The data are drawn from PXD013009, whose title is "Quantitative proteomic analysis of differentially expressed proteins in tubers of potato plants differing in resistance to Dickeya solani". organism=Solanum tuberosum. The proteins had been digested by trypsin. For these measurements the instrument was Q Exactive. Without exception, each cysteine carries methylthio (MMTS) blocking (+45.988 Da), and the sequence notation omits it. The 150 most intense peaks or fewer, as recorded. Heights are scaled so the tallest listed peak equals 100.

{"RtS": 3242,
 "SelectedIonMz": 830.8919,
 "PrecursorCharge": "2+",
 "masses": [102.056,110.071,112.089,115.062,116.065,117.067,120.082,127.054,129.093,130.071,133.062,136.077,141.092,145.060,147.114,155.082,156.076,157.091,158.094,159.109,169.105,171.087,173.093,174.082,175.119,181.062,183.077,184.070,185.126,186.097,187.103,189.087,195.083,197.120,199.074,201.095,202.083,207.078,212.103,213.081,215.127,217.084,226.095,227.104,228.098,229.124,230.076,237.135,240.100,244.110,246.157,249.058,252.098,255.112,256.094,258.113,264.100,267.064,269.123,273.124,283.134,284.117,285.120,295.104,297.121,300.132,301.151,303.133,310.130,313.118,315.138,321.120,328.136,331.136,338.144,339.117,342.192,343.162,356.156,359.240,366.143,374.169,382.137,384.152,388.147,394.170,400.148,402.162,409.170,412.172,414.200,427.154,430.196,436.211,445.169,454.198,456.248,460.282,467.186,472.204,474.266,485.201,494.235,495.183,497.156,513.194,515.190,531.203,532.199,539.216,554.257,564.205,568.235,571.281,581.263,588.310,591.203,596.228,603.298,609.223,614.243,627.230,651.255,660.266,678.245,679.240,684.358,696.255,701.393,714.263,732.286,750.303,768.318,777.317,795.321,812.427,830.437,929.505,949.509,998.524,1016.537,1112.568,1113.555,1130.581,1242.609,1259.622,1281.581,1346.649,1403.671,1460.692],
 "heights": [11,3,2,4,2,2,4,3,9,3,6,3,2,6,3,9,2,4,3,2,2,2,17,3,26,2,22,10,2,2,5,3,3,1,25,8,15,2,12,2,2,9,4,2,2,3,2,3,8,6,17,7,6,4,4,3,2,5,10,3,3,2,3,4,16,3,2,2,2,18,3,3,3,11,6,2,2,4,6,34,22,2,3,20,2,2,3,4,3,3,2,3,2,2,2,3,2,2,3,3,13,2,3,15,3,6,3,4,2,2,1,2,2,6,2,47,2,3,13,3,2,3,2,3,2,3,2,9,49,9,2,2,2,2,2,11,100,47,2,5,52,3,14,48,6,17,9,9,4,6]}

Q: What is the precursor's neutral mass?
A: 1659.769 Da, where the mass equals 2 times (m/z − 1.00728).

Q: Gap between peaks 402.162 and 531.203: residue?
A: Observed 129.041, residue mass 129.043, matched to glutamate (E).

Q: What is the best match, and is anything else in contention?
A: EAGGSENSVEINDLAR (firm, 99%)

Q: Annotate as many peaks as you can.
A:
y1	175.12
y2	246.16
y3	359.24
y4	474.27
y5	588.31
y6	701.39
y8	929.51
y9	1016.54
y10	1130.58
y11	1259.62
y12	1346.65
y13	1403.67
y14	1460.69
b5	402.16
b6	531.20
b8	732.29
y5-17	571.28
y7-18	812.43
y9-18	998.52
y10-18	1112.57
y10-17	1113.56
b2-18	183.08
b3-18	240.10
b4-18	297.12
b5-18	384.15
b6-18	513.19
b7-18	627.23
b8-18	714.26
a1	102.06
a2	173.09
a5	374.17
internal-GS-28	117.07
internal-GS	145.06
internal-NS-18	184.07
internal-SE-28	189.09
internal-NS	202.08
internal-SE	217.08
internal-ND	230.08
internal-NSV	301.15
internal-IND	343.16
internal-GSEN	388.15
internal-NDLA	414.20
internal-ENSV	430.20
internal-VEIN	456.25
internal-EIND	472.20

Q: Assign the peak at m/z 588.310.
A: m/z: 588.310 | Ion: y5 | Description: the last 5 residues (NDLAR), charge 1+

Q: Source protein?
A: Cysteine proteinase inhibitor (KY290_000369, A0ABQ7WJ42), residues 9 to 24.

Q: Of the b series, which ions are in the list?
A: b5, b6 and b8.

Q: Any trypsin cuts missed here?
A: Missed cleavages: none.